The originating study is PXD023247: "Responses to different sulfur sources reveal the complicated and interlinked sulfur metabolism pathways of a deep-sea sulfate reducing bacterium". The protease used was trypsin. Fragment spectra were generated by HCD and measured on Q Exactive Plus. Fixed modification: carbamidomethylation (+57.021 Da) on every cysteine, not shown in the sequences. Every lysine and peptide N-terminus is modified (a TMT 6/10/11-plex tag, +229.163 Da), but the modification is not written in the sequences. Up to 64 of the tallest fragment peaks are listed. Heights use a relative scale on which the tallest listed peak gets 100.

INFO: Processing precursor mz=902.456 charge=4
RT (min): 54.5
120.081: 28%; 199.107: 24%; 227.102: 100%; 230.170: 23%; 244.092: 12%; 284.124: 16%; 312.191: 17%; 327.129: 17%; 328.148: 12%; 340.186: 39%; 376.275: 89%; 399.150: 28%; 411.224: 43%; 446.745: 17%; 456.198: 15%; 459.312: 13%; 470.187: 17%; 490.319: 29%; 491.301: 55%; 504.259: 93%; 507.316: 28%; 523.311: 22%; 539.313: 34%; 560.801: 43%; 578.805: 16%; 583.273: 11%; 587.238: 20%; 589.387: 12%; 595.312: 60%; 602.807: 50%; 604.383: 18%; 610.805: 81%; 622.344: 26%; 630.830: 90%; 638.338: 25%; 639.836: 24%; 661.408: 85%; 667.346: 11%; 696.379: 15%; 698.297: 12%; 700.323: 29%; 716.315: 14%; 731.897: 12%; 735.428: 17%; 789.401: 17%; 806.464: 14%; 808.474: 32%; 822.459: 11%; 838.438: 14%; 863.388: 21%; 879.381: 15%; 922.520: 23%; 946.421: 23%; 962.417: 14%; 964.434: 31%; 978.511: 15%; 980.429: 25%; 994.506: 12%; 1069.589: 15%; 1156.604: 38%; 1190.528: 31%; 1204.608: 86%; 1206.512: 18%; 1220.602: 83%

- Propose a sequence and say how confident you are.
  HTAPANADLSAIAETLDGETSNEFNFGLDK, 99%

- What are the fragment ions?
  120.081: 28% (F immonium); 199.107: 24% (?); 227.102: 100% (?); 230.170: 23% (cleaved tag); 244.092: 12% (?); 284.124: 16% (?); 312.191: 17% (?); 327.129: 17% (?); 328.148: 12% (?); 340.186: 39% (?); 376.275: 89% (y1); 399.150: 28% (?); 411.224: 43% (b6^2); 446.745: 17% (b7^2); 456.198: 15% (?); 459.312: 13% (?); 470.187: 17% (?); 490.319: 29% (?); 491.301: 55% (y2); 504.259: 93% (b8^2); 507.316: 28% (?); 523.311: 22% (?); 539.313: 34% (b3); 560.801: 43% (b9^2); 578.805: 16% (?); 583.273: 11% (?); 587.238: 20% (?); 589.387: 12% (?); 595.312: 60% (b10-H2O^2); 602.807: 50% (?); 604.383: 18% (y3); 610.805: 81% (?); 622.344: 26% (?); 630.830: 90% (b11-H2O^2); 638.338: 25% (?); 639.836: 24% (b11^2); 661.408: 85% (y4); 667.346: 11% (?); 696.379: 15% (b12^2); 698.297: 12% (?); 700.323: 29% (?); 716.315: 14% (?); 731.897: 12% (b13^2); 735.428: 17% (?); 789.401: 17% (?); 806.464: 14% (?); 808.474: 32% (y5); 822.459: 11% (?); 838.438: 14% (?); 863.388: 21% (?); 879.381: 15% (?); 922.520: 23% (y6); 946.421: 23% (?); 962.417: 14% (?); 964.434: 31% (?); 978.511: 15% (?); 980.429: 25% (?); 994.506: 12% (?); 1069.589: 15% (y7); 1156.604: 38% (?); 1190.528: 31% (?); 1204.608: 86% (?); 1206.512: 18% (?); 1220.602: 83% (?)

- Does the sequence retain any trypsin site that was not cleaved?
  Count: 0.

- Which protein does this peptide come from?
  CoB--CoM heterodisulfide reductase iron-sulfur subunit A family protein (DQK91_00235, A0A6P1ZKR0), residues 99 to 128.

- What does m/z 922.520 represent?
  That peak, m/z 922.520, is y6: the last 6 residues (NFGLDK), charge 1+.

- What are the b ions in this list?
  b3, b6, b7, b8, b9, b11, b12 and b13.